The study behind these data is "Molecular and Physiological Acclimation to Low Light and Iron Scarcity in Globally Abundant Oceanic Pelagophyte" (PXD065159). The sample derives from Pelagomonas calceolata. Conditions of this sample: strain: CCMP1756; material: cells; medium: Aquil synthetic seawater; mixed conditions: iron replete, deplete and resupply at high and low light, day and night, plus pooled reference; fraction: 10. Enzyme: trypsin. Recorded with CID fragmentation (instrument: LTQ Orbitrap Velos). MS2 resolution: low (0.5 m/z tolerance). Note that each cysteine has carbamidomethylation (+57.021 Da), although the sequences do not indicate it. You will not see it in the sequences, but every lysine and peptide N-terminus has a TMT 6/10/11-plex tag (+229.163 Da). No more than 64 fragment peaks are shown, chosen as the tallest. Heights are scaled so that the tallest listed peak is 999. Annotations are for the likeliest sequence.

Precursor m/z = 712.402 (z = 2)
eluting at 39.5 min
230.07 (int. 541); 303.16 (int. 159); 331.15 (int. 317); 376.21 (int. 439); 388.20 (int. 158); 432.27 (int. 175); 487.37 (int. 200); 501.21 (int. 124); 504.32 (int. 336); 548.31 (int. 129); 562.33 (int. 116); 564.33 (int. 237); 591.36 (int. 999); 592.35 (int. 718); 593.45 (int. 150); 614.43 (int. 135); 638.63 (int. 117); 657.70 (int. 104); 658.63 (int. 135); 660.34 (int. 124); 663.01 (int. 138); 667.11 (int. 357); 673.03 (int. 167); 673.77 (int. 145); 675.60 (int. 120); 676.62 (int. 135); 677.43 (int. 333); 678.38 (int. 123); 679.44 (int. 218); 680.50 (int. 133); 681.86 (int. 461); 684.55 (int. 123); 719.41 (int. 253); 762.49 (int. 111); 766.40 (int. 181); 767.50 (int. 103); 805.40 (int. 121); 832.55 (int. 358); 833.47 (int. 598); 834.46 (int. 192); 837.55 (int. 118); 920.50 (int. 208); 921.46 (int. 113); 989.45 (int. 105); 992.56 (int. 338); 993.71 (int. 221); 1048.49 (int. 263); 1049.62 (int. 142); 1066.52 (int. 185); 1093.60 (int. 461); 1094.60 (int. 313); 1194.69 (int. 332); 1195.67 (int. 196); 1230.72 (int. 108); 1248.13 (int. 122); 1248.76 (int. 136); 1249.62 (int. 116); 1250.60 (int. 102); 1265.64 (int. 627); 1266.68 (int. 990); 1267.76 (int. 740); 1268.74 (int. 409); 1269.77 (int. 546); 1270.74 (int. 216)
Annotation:
a1: 303.16
b1: 331.15
y1: 376.21
b2: 432.27
y2: 504.32
a3: 564.33
y3: 591.36
y4: 719.41
a5: 805.40
y5: 832.55
b5: 833.47
b5 isotope: 834.46
b6: 920.50
b6 isotope: 921.46
y6: 992.56
y6 isotope: 993.71
b7: 1048.49
b7 isotope: 1049.62
y7: 1093.60
y7 isotope: 1094.60
ID: TTCLQSQK 99%
Matched intensity: 37%
Cleavages seen: 7 of 7
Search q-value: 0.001
From protein: Ubiquitin carboxyl-terminal hydrolase (PECAL_4P11170, A0A8J2SJ54)
Protein positions: 521-528
Organism: Pelagomonas calceolata
Stretches of unproven order: none